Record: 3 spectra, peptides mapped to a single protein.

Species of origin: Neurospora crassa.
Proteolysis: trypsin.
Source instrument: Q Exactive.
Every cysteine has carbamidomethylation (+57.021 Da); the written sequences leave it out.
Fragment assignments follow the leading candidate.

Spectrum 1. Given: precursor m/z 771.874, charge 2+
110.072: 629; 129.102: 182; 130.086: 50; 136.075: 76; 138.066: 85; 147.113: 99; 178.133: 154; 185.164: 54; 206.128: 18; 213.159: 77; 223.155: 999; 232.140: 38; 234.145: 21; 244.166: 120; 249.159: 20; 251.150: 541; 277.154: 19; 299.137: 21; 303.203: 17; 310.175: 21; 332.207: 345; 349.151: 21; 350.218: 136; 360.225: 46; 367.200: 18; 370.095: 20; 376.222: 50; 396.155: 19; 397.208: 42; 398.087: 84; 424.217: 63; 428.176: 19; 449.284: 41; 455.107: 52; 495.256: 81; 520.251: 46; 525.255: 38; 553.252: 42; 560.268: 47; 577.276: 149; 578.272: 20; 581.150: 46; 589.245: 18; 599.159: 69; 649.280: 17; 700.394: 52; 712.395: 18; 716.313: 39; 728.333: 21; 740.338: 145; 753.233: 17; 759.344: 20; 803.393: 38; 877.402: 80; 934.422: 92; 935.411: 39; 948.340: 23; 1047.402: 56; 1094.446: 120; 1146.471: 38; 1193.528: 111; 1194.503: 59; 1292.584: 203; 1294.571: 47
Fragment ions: 147.113 -> y1; 303.203 -> y3; 360.225 -> y4; 520.251 -> y5; 577.276 -> y6; 740.338 -> y7; 877.402 -> y8; 934.422 -> y9; 1094.446 -> y10; 1193.528 -> y11; 1292.584 -> y12; 251.150 -> b2; 350.218 -> b3; 449.284 -> b4; 803.393 -> b7; 649.280 -> b12++; 129.102 -> y1-H2O; 130.086 -> y1-NH3; 332.207 -> b3-H2O; 223.155 -> a2; 185.164 -> int. IV-CO; 213.159 -> int. IV; 110.072 -> imm. H; 136.075 -> imm. Y
Candidates, best first: {"HIVVCGHYGCGGVK": "strong"}

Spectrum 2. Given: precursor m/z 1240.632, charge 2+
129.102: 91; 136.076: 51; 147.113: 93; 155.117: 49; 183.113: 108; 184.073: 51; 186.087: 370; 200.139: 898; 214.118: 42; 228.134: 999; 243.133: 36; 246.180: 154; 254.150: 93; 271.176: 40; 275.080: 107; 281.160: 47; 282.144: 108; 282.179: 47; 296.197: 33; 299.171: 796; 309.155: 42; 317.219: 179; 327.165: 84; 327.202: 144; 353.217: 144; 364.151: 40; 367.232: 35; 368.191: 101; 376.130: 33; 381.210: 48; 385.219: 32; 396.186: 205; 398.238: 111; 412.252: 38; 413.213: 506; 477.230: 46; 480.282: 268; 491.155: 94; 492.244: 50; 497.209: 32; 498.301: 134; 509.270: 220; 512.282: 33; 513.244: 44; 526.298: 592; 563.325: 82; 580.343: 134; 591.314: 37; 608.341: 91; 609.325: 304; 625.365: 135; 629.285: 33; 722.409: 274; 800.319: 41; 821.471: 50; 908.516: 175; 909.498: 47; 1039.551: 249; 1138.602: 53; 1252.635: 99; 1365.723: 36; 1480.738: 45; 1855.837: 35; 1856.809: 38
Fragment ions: 147.113 -> y1; 246.180 -> y2; 317.219 -> y3; 480.282 -> y4; 609.325 -> y5; 722.409 -> y6; 821.471 -> y7; 908.516 -> y8; 1039.551 -> y9; 1138.602 -> y10; 228.134 -> b2; 299.171 -> b3; 413.213 -> b4; 526.298 -> b5; 625.365 -> b6; 129.102 -> y1-H2O; 591.314 -> y5-H2O; 281.160 -> b3-H2O; 282.144 -> b3-NH3; 396.186 -> b4-NH3; 509.270 -> b5-NH3; 608.341 -> b6-NH3; 200.139 -> a2; 271.176 -> a3; 385.219 -> a4; 498.301 -> a5; 186.087 -> int. AN; 214.118 -> int. NV; 243.133 -> int. IE; 275.080 -> int. CN; 327.202 -> int. NLV; 364.151 -> int. EYA; 376.130 -> int. CNT; 398.238 -> int. ANLV; 412.252 -> int. IANL; 491.155 -> int. CNTD; 136.076 -> imm. Y
Candidates, best first: {"NIANLVCNTDLNVMSVIEYAVK": "very strong"}

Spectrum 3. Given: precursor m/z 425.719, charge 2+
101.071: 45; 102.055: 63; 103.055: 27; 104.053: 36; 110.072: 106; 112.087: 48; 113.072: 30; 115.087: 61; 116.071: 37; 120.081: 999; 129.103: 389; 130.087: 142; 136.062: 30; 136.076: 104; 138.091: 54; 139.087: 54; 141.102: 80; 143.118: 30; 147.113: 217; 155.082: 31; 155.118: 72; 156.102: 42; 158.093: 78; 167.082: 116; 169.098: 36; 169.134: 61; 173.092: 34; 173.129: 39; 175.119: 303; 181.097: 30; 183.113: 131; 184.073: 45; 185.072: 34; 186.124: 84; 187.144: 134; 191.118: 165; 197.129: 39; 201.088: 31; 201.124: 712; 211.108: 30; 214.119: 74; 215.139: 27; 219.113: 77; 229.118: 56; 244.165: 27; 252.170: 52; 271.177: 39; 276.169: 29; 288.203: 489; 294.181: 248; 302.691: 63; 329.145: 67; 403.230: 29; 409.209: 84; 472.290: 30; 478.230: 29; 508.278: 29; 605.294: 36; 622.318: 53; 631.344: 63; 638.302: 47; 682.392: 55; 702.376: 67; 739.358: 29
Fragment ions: 147.113 -> y1; 294.181 -> y2; 409.209 -> y3; 508.278 -> y4; 622.318 -> y5; 229.118 -> b2; 129.103 -> y1-H2O; 130.087 -> y1-NH3; 276.169 -> y2-H2O; 605.294 -> y5-NH3; 211.108 -> b2-H2O; 201.124 -> a2; 329.145 -> int. NVD; 120.081 -> imm. F
Candidates, best first: {"DLNVDFK": "very strong"}

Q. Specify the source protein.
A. Carbonic anhydrase (NCU08133, Q7S4J8).

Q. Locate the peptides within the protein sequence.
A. NIANLVCNTDLNVMSVIEYAVK (137-158), HIVVCGHYGCGGVK (164-177), DLNVDFK (263-269).

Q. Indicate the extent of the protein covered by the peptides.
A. Of the 283 residues in the protein, the peptides cover 43, or 15%.